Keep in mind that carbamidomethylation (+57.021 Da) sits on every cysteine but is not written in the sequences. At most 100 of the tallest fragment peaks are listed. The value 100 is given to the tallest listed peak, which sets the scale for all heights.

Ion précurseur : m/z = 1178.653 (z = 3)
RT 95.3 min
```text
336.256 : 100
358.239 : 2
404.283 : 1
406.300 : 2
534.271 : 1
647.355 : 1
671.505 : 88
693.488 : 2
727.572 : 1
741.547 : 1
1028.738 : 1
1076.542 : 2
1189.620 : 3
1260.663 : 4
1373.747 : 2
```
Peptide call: APSTWLTAYVVKVFSLAVNLIAIDSQVLCGAVK
Conf.: 60%
Precursor neutral mass: 3532.937 Da
Identified fragments:
534.271 y5
647.355 y6
1076.542 y10
1189.620 b11
1260.663 y12
1373.747 y13

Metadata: Taxon: Homo sapiens. Conditions of this sample: material: kidney allograft glomeruli (laser-microdissected, FFPE). Digestion: trypsin. Data were collected on Q Exactive.